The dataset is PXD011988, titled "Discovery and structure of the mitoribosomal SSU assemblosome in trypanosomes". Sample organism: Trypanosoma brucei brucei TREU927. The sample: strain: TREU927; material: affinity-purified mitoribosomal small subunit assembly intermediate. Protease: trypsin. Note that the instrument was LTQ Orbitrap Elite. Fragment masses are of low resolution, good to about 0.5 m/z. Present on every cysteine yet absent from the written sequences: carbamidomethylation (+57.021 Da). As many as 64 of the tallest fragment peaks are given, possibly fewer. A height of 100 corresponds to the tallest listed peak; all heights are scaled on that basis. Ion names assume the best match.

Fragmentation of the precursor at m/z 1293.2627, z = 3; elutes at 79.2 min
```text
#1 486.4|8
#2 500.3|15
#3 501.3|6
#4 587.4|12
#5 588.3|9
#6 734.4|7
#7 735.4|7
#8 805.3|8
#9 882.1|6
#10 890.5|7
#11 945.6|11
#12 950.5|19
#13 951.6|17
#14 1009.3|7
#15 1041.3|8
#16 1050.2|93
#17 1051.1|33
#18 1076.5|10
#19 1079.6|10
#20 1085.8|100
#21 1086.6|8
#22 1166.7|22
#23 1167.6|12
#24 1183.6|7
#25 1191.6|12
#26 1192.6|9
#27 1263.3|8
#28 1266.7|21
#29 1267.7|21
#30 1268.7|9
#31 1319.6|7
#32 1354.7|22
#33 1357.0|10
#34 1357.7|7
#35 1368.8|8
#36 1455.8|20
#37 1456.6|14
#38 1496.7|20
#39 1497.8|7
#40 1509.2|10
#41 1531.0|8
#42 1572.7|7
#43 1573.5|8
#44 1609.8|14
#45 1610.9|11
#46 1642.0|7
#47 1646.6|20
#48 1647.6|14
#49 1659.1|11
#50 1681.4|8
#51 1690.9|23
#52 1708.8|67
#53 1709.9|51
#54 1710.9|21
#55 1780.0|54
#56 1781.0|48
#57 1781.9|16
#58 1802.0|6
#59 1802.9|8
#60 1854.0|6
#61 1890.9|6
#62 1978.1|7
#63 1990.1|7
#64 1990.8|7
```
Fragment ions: [(500.3, "y4"), (587.4, "y5 +S"), (734.4, "y6 +F"), (950.5, "y8 +SE"), (1079.6, "y9 +E"), (1166.7, "y10 +S"), (1267.7, "y11 +T"), (1354.7, "y12 +S"), (1455.8, "y13 +T"), (1642.0, "y14 +W"), (1050.2, "y18^2"), (1085.8, "y19^2 +A"), (1191.6, "y21^2 +LV"), (1266.7, "b12"), (1496.7, "b14 +TE"), (1609.8, "b15 +L"), (1708.8, "b16 +V"), (1780.0, "b17 +A"), (890.5, "b17^2"), (1990.1, "b19 +PL"), (1357.0, "b25^2"), (1572.7, "b29^2"), (1646.6, "b30^2 +F"), (1076.5, "y19-H2O^2"), (1690.9, "b16-H2O"), (501.3, "y4 M+1"), (1268.7, "y11 M+1"), (1456.6, "y13 M+1"), (1497.8, "b14 M+1"), (1610.9, "b15 M+1"), (1709.9, "b16 M+1"), (1781.0, "b17 M+1")]
Peptide: KESEAGEFDSSVTELVAPLSCWTSTSESEFSPVER
Confidence: firm
Modifications: only the fixed ones
Calculated mass: 3876.7524 Da
Explained intensity: 71%
Species: Trypanosoma brucei